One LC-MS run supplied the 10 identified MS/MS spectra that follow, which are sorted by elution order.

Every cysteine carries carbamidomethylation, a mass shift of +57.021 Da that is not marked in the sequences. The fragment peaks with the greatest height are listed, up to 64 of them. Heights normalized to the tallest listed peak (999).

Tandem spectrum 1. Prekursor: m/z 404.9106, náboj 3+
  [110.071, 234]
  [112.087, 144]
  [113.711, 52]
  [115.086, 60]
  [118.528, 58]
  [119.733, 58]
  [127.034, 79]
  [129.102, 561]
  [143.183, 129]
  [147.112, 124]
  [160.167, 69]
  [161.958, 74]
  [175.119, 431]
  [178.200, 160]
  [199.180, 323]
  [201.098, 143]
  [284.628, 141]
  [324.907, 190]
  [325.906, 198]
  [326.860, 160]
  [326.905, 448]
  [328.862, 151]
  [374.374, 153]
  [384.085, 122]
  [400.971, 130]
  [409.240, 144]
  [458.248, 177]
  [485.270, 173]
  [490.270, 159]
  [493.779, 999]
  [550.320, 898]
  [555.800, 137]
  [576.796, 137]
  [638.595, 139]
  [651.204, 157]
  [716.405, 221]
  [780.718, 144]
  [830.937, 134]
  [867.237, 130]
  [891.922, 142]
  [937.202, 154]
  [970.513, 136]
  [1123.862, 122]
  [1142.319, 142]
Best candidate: LINRPQSTKR - 90%
Marked peaks:
imm. R-NH3 112.087
y1 175.119
a2 199.180
y8-NH3 2+ 485.270
y8 2+ 493.779
y9 2+ 550.320
y6 716.405

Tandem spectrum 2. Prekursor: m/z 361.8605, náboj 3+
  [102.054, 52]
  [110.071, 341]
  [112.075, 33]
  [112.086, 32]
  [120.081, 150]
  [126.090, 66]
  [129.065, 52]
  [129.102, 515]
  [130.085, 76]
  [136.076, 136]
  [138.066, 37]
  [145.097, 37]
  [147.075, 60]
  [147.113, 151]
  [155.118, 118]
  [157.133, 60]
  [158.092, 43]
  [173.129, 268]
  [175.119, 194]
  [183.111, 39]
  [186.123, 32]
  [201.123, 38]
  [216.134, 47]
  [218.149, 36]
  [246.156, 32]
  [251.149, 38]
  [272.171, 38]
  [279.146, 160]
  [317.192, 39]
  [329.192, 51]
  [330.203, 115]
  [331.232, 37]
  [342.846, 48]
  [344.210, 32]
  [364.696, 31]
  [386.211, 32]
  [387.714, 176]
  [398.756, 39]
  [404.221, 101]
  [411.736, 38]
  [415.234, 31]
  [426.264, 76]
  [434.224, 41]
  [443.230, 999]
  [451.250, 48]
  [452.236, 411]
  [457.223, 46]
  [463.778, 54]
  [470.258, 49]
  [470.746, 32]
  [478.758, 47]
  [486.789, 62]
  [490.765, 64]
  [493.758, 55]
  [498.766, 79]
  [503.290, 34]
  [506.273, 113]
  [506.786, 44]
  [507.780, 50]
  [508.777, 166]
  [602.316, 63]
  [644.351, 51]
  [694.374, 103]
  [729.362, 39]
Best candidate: SSSKSFEIAK - 90%
Marked peaks:
imm. E 102.054
imm. F 120.081
y1-H2O 129.102
y1-NH3 130.085
a2 147.075
y1 147.113
y2-NH3 201.123
y2 218.149
y3 331.232
y7 2+ 411.736
y9 2+ 498.766
y6 694.374

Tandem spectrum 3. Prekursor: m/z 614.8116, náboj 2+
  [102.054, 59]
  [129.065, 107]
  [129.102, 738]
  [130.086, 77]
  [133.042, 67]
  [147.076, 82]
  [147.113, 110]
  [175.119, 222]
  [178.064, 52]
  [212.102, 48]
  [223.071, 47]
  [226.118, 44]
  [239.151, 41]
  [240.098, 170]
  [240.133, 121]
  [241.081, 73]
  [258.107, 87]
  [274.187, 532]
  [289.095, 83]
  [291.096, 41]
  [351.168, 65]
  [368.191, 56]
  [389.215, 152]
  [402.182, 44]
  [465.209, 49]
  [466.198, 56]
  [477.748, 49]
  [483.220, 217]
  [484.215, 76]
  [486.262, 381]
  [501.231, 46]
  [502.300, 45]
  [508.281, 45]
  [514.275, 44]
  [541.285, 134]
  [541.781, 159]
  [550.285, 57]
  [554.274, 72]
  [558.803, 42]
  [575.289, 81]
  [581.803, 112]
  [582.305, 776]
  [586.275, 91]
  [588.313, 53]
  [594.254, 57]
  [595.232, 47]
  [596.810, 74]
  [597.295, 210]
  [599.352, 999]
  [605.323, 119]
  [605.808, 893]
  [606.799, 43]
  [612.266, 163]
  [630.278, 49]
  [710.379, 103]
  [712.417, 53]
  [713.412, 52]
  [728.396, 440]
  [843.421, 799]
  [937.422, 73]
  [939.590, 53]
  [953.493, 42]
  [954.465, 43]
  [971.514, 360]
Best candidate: EQKDEPIDVR - 99%
Marked peaks:
a1 102.054
y1 175.119
b2-H2O 240.098
b2-NH3 241.081
b2 258.107
y2 274.187
b3-H2O 368.191
y3 389.215
y8-NH3 2+ 477.748
b4-H2O 483.220
y8 2+ 486.262
b4 501.231
y4 502.300
y9-H2O 2+ 541.285
y9-NH3 2+ 541.781
y9 2+ 550.285
y5 599.352
parent-H2O 2+ 605.808
b5-H2O 612.266
b5 630.278
y6-H2O 710.379
y6 728.396
y7 843.421
b8-H2O 937.422
y8 971.514

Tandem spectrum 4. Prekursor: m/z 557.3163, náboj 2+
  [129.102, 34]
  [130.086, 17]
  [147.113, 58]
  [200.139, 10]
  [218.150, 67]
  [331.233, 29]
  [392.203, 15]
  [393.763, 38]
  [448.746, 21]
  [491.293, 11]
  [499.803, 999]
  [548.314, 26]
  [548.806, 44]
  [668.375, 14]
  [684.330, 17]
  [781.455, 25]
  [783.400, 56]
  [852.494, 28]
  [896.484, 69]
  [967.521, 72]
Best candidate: DPDRTVVLAK - 99%
Marked peaks:
y1-H2O 129.102
y1-NH3 130.086
y1 147.113
y2-H2O 200.139
y2 218.150
y3 331.233
b7 2+ 392.203
y7 2+ 393.763
b8 2+ 448.746
y9-NH3 2+ 491.293
y9 2+ 499.803
parent-H2O 2+ 548.314
parent-NH3 2+ 548.806
int PDRTVV 668.375
b6 684.330
b7 783.400
b8 896.484
b9 967.521

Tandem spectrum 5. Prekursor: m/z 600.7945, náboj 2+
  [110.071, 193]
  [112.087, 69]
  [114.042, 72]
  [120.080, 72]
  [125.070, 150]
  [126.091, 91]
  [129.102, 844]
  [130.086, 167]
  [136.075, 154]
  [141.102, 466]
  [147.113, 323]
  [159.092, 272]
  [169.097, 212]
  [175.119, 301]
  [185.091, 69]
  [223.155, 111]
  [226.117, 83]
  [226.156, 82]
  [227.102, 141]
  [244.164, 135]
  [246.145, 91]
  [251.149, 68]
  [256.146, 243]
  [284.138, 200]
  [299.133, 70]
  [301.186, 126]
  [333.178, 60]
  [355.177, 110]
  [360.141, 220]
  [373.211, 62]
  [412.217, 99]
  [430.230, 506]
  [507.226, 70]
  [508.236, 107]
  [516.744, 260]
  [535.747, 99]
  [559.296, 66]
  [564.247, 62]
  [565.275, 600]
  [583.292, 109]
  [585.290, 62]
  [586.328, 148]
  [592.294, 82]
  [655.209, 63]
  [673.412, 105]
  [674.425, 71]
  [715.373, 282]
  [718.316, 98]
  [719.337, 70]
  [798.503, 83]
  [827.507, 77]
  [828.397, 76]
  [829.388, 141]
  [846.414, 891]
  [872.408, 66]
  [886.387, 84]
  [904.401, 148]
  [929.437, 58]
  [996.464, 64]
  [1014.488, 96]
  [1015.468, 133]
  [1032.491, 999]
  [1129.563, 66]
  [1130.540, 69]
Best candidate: APWMEREGPK - 99%
Marked peaks:
imm. R-NH3 112.087
y1-H2O 129.102
y1-NH3 130.086
a2 141.102
y1 147.113
imm. W 159.092
b2 169.097
y2-H2O 226.156
y2 244.164
int PW-CO 256.146
int PW 284.138
y3 301.186
b3 355.177
y4-H2O 412.217
y4 430.230
y8-NH3 2+ 508.236
y8 2+ 516.744
y9 2+ 565.275
y5 586.328
y6 715.373
y7-H2O 828.397
y7-NH3 829.388
y7 846.414
y8-H2O 1014.488
y8-NH3 1015.468
y8 1032.491

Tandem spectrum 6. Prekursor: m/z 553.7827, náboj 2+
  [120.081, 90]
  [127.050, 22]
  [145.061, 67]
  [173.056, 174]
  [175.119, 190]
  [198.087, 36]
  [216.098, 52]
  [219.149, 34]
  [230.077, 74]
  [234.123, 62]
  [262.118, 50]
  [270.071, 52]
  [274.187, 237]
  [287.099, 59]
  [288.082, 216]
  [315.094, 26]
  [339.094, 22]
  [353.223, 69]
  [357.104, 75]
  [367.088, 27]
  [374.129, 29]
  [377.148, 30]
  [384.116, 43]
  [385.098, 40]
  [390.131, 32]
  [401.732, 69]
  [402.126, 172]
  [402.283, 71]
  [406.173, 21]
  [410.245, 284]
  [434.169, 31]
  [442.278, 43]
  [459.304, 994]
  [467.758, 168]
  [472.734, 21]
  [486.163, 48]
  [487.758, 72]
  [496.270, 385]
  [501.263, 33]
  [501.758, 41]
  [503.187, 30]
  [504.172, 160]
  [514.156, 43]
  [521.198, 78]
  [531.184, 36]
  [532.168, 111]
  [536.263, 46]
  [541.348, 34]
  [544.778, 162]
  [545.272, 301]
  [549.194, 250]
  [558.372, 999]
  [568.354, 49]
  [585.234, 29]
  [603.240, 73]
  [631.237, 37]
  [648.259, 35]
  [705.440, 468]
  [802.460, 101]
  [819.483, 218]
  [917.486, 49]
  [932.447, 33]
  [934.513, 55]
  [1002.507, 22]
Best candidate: DGDNFVGKVR - 99%
Marked peaks:
imm. F 120.081
a2 145.061
b2 173.056
y1 175.119
int DN 230.077
int NF-CO 234.123
int NF 262.118
b3-H2O 270.071
y2 274.187
int GDN 287.099
b3 288.082
y6 2+ 353.223
a4 374.129
int DNF 377.148
b4-H2O 384.116
b4-NH3 385.098
y7-NH3 2+ 401.732
b4 402.126
y3 402.283
y7 2+ 410.245
int GDNF 434.169
y4-NH3 442.278
y4 459.304
y8 2+ 467.758
y9-NH3 2+ 487.758
y9 2+ 496.270
a5 521.198
b5-H2O 531.184
b5-NH3 532.168
y5-NH3 541.348
parent-H2O 2+ 544.778
parent-NH3 2+ 545.272
b5 549.194
y5 558.372
b6-NH3 631.237
b6 648.259
y6 705.440
y7-NH3 802.460
y7 819.483
y8-NH3 917.486
b9 932.447
y8 934.513

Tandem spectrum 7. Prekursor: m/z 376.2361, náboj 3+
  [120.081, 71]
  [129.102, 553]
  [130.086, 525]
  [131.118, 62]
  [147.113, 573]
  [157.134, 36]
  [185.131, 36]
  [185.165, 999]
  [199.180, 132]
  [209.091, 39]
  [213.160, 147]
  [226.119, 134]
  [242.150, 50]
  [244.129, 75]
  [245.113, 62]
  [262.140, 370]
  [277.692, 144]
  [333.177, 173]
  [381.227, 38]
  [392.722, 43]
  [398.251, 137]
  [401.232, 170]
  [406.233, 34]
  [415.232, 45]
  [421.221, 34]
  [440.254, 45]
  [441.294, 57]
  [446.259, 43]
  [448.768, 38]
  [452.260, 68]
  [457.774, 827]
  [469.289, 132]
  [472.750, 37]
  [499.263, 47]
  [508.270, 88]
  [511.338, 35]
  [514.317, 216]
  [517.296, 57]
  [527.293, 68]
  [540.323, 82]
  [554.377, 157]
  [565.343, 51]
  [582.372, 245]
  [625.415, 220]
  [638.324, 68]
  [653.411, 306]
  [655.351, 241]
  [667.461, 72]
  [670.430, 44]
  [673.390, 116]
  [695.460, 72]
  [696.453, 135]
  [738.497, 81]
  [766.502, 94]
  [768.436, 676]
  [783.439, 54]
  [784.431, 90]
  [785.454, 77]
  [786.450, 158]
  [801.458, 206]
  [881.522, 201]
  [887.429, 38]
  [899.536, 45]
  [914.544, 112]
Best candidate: VILQRALADK - 99%
Marked peaks:
y1-H2O 129.102
y1-NH3 130.086
y1 147.113
a2 185.165
b2 213.160
int LQ 242.150
y2-H2O 244.129
y2-NH3 245.113
y2 262.140
y3 333.177
y7-NH3 2+ 392.722
int LQR 398.251
y7 2+ 401.232
y4 446.259
y8-H2O 2+ 448.768
y8 2+ 457.774
int LQRA 469.289
int ILQR 511.338
y9 2+ 514.317
y5 517.296
y7-H2O 783.439
y7-NH3 784.431
y7 801.458
y8 914.544

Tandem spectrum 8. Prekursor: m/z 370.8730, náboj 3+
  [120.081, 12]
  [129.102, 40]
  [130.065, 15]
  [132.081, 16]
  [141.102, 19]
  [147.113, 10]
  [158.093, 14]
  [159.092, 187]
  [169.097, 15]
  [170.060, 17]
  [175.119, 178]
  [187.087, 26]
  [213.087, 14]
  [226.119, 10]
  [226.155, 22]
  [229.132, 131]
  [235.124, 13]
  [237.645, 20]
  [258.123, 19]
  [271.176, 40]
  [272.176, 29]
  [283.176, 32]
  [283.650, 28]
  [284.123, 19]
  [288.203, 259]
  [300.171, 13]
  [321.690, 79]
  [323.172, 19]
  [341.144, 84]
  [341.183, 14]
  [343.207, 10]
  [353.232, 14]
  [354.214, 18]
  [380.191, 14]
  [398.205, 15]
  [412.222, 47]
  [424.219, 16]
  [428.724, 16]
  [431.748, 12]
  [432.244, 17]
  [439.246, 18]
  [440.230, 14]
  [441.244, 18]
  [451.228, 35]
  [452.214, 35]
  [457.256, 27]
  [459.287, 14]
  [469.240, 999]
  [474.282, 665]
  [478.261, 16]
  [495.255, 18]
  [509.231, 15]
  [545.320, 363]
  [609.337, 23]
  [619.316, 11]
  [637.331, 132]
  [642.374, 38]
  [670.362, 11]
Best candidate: KPDAGPAWLR - 99%
Marked peaks:
int PA-CO 141.102
y1-NH3 158.093
imm. W 159.092
int PA 169.097
y1 175.119
int PD 213.087
b5-H2O 2+ 226.119
b2 226.155
y3-NH3 2+ 229.132
b5 2+ 235.124
y3 2+ 237.645
int AW 258.123
y2-NH3 271.176
int WL-CO 272.176
b6 2+ 283.650
int PDA 284.123
y2 288.203
int WL 300.171
y5 2+ 321.690
b3-H2O 323.172
int PDAG 341.144
b3 341.183
b4 412.222
a5 441.244
b5-H2O 451.228
b5-NH3 452.214
y3-NH3 457.256
b5 469.240
y3 474.282
y4 545.320
a7 609.337
b7-H2O 619.316
b7 637.331
y5 642.374

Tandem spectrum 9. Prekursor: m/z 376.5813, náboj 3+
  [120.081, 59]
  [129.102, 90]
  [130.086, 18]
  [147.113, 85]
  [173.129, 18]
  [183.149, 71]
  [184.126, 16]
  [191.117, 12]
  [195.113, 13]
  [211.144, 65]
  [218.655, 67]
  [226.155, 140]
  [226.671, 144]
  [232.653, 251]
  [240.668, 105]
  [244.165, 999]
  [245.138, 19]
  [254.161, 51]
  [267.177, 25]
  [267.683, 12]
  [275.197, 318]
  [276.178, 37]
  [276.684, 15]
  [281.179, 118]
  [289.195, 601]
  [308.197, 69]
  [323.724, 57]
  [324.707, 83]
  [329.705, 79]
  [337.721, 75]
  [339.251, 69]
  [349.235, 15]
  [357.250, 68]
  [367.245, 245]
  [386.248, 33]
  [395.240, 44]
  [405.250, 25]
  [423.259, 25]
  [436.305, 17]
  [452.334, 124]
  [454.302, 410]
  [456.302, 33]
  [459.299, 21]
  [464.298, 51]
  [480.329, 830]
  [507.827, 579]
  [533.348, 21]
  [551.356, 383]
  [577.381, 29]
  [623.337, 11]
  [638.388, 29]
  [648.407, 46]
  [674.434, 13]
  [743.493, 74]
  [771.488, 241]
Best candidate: LPRIPPPLPK - 99%
Marked peaks:
y1-H2O 129.102
y1-NH3 130.086
y1 147.113
a2 183.149
b3 2+ 184.126
int PP 195.113
b2 211.144
y2-H2O 226.155
b4 2+ 240.668
y2 244.165
int PR 254.161
y5 2+ 276.178
b5 2+ 289.195
int IPP 308.197
y6 2+ 324.707
b6 2+ 337.721
a3 339.251
b3-H2O 349.235
y3 357.250
b3 367.245
b7 2+ 386.248
int IPPP 405.250
a4 452.334
y4 454.302
y8 2+ 459.299
int PRIP 464.298
b4 480.329
y9 2+ 507.827
y5 551.356
b5 577.381
y6 648.407
b6 674.434
a7 743.493
b7 771.488

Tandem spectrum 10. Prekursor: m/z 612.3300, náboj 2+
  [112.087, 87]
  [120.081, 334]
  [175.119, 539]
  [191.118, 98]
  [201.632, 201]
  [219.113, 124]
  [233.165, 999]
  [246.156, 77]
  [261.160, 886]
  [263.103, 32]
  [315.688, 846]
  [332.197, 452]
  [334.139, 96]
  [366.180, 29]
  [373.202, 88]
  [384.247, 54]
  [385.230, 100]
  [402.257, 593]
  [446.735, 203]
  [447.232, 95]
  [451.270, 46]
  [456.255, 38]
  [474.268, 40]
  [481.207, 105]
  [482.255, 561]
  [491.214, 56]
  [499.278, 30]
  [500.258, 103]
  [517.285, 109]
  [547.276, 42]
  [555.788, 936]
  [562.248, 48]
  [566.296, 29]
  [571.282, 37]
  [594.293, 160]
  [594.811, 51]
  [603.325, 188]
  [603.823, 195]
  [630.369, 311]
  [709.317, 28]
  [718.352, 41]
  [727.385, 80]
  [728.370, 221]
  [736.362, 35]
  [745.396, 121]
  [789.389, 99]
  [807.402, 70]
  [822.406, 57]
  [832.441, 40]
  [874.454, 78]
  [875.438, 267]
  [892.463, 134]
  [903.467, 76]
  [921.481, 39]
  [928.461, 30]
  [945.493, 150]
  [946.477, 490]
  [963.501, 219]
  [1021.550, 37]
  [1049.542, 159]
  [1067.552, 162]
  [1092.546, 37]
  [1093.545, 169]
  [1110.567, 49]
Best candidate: IFAFDLDARR - 90%; IFAFDLDRAR - 10%
Marked peaks, assuming the first:
imm. R-NH3 112.087
imm. F 120.081
y1 175.119
int FA-CO 191.118
int FA 219.113
a2 233.165
b2 261.160
int FD 263.103
y5 2+ 315.688
b3 332.197
int AFD 334.139
int FAF 366.180
y6 2+ 373.202
y3-H2O 384.247
y3-NH3 385.230
y3 402.257
y7 2+ 446.735
int LDAR 456.255
int FAFD 481.207
y8 2+ 482.255
int FDLD 491.214
y4-H2O 499.278
y4-NH3 500.258
y4 517.285
y9-NH3 2+ 547.276
y9 2+ 555.788
a5 566.296
b5 594.293
parent-H2O 2+ 603.325
parent-NH3 2+ 603.823
y5 630.369
y6-H2O 727.385
y6-NH3 728.370
y6 745.396
b7 822.406
y7-H2O 874.454
b8-H2O 875.438
y7 892.463
y8-H2O 945.493
y8-NH3 946.477
y8 963.501
a9 1021.550
b9 1049.542
y9-NH3 1093.545
y9 1110.567

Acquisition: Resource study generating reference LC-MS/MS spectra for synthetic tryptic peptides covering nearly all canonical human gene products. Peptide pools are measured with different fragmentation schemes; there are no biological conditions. Experimental condition: run type: standard. The data were collected using HCD fragmentation. The sample consists of synthetic peptides.